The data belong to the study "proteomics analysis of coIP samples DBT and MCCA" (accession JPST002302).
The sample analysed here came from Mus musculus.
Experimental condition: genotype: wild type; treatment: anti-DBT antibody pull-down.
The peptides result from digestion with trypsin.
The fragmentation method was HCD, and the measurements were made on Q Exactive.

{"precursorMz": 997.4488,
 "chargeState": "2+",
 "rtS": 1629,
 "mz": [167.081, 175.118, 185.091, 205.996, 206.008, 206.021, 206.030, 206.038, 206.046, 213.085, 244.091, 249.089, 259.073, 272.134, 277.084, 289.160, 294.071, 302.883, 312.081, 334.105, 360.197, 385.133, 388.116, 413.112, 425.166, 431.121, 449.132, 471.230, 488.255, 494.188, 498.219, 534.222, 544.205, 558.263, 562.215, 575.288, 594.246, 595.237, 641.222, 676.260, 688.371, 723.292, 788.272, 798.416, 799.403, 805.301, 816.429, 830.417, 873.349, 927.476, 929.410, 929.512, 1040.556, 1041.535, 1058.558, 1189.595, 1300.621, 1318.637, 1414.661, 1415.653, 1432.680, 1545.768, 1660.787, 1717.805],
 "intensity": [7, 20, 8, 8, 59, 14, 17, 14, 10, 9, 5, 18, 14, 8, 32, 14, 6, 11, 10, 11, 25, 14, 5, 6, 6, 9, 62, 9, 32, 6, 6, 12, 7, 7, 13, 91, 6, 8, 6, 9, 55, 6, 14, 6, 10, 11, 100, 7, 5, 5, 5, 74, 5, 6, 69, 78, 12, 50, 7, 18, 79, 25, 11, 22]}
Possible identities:
* M[Oxidation]EGDLNEMEIQLSQANR: high, 99%
Theoretical neutral mass: 1992.8881 Da | Matched intensity: 82% | Cleavages seen: 15 of 16 | Observed mass: 1992.883 Da
What each peak is: y1 175.118 | b2-CH4SO 213.085 | int. NE 244.091 | a2 249.089 | b2-H2O 259.073 | y2-NH3 272.134 | b2 277.084 | y2 289.160 | b3 334.105 | y3 360.197 | b4-CH4SO 385.133 | b4-H2O 431.121 | b4 449.132 | y4-NH3 471.230 | y4 488.255 | b5-CH4SO 498.219 | a5 534.222 | b5-H2O 544.205 | y5-NH3 558.263 | b5 562.215 | y5 575.288 | b6 676.260 | y6 688.371 | b7-NH3 788.272 | y7-H2O 798.416 | y7-NH3 799.403 | b7 805.301 | y7 816.429 | y8 929.512 | y9-NH3 1041.535 | y9 1058.558 | y10 1189.595 | y11-H2O 1300.621 | y11 1318.637 | y12-H2O 1414.661 | y12-NH3 1415.653 | y12 1432.680 | y13 1545.768 | y14 1660.787 | y15 1717.805